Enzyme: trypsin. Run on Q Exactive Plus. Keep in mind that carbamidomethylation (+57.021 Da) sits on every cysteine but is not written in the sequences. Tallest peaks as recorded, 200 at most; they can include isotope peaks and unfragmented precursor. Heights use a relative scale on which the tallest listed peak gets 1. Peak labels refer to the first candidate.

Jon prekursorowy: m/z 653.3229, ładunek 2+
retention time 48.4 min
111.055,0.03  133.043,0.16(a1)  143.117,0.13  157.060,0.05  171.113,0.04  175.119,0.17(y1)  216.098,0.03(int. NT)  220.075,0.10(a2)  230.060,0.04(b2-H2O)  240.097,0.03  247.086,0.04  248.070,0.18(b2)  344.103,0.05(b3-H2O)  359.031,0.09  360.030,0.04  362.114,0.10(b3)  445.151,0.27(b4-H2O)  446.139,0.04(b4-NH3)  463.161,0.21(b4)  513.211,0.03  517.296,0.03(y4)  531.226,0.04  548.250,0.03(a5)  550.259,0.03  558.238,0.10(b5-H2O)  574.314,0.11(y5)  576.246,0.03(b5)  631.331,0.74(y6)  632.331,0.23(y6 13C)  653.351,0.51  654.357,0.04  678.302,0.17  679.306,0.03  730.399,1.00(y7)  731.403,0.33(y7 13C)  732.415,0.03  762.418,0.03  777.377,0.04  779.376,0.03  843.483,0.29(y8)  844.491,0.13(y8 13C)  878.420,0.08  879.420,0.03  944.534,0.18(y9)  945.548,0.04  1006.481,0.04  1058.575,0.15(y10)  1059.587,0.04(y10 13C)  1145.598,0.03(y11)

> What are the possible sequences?
1. CSNTIVGGGWVR (confident, 99%)

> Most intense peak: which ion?
m/z 730.399 is y7: the last 7 residues (VGGGWVR), charge 1+.

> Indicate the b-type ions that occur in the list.
b2, b3, b4 and b5.

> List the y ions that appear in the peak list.
y1, y4, y5, y6, y7, y8, y9, y10 and y11.

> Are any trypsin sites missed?
No.